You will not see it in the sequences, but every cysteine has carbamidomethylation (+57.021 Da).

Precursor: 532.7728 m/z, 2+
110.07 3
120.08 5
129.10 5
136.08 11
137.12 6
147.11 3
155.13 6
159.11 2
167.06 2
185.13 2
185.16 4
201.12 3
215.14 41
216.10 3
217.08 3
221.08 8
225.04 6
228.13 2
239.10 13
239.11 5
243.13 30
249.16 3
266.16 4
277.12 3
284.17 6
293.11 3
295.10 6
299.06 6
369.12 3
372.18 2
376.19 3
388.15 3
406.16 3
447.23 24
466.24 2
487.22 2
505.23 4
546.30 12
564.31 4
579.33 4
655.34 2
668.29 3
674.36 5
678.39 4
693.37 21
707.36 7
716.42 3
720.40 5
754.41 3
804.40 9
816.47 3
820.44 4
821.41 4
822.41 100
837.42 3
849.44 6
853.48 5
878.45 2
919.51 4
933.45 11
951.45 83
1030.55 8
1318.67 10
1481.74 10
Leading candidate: IEEFVYEK[Label:13C(6)15N(2)] - 99%
Chemical formula: C44[13C]6H73N7[15N]2O16; Precursor error: -0.6 ppm; Matched intensity: 68%; Cleavages seen: 7 of 7; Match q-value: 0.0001; Measured neutral mass: 1063.531 Da; Residues the ladder does not order: none
Annotation: 822.41 y6; 951.45 y7; 215.14 a2; 243.13 b2; 447.23 y3; 693.37 y5; 546.30 y4; 933.45 y7-H2O; 136.08 immonium Y; 804.40 y6-H2O; 155.13 y1; 284.17 y2; 137.12 y1-H2O; 120.08 immonium F; 266.16 y2-H2O; 505.23 internal-EEFV; 376.19 internal-EFV; 293.11 internal-YE; 277.12 internal-EF; 388.15 internal-EEF-H2O; 406.16 internal-EEF; 372.18 b3

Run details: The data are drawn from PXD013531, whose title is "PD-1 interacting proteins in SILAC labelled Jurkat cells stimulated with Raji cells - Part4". The biological material was derived from Homo sapiens. Sample conditions: strain: Jurkat T cells with heavy-labelled Raji B cells; material: PD-1-OST affinity-purified complexes from cell lysate; extract: Strep-Tactin affinity purification. Protease: trypsin. Which instrument? Orbitrap Fusion Lumos. The software merged each recognised isotope cluster into one peak at charge 1.